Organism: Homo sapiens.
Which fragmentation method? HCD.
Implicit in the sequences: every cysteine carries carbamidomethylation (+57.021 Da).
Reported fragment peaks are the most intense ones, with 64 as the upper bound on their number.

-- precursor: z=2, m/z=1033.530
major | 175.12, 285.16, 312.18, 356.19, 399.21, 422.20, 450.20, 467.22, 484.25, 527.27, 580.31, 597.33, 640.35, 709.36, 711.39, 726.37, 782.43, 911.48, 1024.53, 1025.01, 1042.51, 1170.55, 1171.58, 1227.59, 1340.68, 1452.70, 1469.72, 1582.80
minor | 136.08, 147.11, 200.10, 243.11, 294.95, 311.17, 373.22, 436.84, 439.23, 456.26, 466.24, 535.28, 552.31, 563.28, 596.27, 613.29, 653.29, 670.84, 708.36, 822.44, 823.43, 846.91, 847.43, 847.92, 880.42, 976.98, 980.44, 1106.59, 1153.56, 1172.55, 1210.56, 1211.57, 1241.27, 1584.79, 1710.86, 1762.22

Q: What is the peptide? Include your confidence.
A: IGNAQIELGQMEAALQSHR
Match confidence: 0.99

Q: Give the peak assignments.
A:
175.12  y(1)
200.10  int. AQ
243.11  int. GNA
285.16  b(3)
312.18  y(2)
356.19  b(4)
399.21  y(3)
456.26  a(5)
466.24  b(5)-H2O
467.22  b(5)-NH3
484.25  b(5)
527.27  y(4)
580.31  b(6)-NH3
597.33  b(6)
640.35  y(5)
670.84  y(12)++
708.36  b(7)-H2O
709.36  b(7)-NH3
711.39  y(6)
726.37  b(7)
782.43  y(7)
911.48  y(8)
976.98  y(18)++
1025.01  prec-NH3++
1042.51  y(9)
1210.56  y(11)-NH3
1211.57  y(11)-NH3 iso1
1227.59  y(11)
1340.68  y(12)
1452.70  y(13)-NH3
1469.72  y(13)
1582.80  y(14)
1710.86  y(15)

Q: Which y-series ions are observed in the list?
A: y1, y2, y3, y4, y5, y6, y7, y8, y9, y11, y12, y13, y14, y15 and y18.

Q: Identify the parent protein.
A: Outer dynein arm-docking complex subunit 4 (ODAD4, Q96NG3), residues 326 to 344.

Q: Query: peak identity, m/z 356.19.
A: m/z 356.19 is labelled b(4), which refers to the first 4 residues (IGNA), charge 1+.

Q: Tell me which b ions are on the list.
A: b3, b4, b5, b6 and b7.